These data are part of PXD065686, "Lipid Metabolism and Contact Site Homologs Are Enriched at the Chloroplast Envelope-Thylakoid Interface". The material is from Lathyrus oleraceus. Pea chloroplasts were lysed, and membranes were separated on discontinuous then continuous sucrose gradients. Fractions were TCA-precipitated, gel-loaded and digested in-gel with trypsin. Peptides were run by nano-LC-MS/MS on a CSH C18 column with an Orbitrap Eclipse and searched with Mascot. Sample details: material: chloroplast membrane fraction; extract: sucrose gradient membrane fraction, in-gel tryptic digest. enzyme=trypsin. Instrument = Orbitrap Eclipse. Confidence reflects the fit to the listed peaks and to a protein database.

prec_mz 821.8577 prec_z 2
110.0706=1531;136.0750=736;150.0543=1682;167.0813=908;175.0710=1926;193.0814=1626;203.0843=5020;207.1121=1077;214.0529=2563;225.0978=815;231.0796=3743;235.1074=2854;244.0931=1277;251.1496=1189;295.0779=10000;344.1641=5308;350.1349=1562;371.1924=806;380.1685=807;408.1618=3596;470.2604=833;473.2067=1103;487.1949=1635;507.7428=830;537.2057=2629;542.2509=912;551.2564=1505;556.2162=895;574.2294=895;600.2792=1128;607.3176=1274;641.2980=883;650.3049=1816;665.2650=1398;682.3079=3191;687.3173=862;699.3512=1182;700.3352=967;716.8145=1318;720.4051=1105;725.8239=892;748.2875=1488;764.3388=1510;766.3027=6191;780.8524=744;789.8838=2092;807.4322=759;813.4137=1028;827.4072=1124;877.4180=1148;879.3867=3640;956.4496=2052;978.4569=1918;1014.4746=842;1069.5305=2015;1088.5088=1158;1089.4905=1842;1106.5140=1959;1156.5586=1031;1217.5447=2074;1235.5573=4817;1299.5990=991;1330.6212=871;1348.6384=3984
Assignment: M[Oxidation]M[Oxidation]LEQVLHSFDSSS (confident, 99%)
Bond coverage: 10 of 13
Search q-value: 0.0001
From protein: PsbP domain-containing protein 2 (KIW84_051923, A0A9D5ABA6)
Species: Pisum sativum
Neutral mass: 1641.701 Da
Annotated peaks:
110.07 → immonium H
175.07 → y2-H2O
193.08 → y2
207.11 → SF-CO internal
225.10 → HS internal
231.08 → b2-CH4SO
235.11 → SF internal
251.15 → LH internal
295.08 → b2
344.16 → b3-CH4SO
350.13 → SFD internal
371.19 → LEQ internal
380.17 → a3
408.16 → b3
470.26 → LEQV internal
473.21 → b4-CH4SO
487.19 → HSFD internal
507.74 → b8++
537.21 → b4
542.25 → b9-H2O++
551.26 → b9++
665.27 → b5
682.31 → b11++
700.34 → b6-CH4SO
716.81 → b12-H2O++
725.82 → b12++
748.29 → y7-H2O
764.34 → b6
766.30 → y7
813.41 → b7-CH4SO
877.42 → b7
879.39 → y8
978.46 → y9
1014.47 → b8
1088.51 → y10-H2O
1089.49 → y10-NH3
1106.51 → y10
1217.54 → y11-H2O
1235.56 → y11
1299.60 → b11-CH4SO
1330.62 → y12-H2O
1348.64 → y12